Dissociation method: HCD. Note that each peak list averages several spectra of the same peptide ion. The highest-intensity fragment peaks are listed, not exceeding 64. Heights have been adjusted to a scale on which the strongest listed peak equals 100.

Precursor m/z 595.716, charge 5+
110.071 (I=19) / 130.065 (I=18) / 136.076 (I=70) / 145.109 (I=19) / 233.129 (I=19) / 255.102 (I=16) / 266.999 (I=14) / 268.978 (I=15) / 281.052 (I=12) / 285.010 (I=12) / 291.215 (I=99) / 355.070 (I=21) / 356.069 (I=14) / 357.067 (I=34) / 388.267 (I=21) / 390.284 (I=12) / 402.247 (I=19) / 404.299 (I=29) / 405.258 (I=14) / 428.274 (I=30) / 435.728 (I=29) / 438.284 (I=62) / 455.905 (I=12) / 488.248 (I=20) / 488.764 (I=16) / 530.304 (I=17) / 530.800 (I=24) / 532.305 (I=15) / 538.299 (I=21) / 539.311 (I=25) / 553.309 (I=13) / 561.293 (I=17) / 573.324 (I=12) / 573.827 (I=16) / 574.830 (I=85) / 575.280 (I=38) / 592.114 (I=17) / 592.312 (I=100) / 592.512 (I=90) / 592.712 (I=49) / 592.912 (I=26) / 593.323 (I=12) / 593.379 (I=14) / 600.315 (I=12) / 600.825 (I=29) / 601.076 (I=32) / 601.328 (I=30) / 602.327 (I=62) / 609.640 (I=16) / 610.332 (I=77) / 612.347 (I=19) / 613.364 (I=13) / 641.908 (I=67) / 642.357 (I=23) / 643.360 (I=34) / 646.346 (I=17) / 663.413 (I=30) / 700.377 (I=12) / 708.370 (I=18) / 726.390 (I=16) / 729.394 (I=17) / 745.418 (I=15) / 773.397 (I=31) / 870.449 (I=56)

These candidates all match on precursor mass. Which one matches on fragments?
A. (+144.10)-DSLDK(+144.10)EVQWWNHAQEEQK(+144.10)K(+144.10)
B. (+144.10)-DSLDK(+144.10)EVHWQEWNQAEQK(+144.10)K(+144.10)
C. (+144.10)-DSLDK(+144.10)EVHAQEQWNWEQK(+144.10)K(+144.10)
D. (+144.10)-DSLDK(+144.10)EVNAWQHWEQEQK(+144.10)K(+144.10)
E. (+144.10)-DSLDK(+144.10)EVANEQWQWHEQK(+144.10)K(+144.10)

Candidate A. Matched b and y ions: 10 for A, 4 for B, 5 for C, 5 for D and 7 for E.

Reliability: near certain, 99%
What each peak is: 110.07 [Imm-H]; 145.11 [whole tag]; 291.22 [y1]; 402.25 [y4-NH3++]; 488.76 [b6++]; 530.30 [y6-H2O++]; 530.80 [y6-NH3++]; 538.30 [b7++]; 539.31 [y6++]; 574.83 [y7++]; 575.28 [b4]; 592.11 [prec-H2O^5]; 592.31 [prec-NH3^5]; 592.51 [prec-NH3^5 isotope]; 592.71 [prec-NH3^5 2nd isotope]; 592.91 [prec-NH3^5 3rd isotope]; 593.32 [b8-H2O++]; 602.33 [b8++]; 609.64 [b12+++]; 643.36 [y8++]; 700.38 [y9++]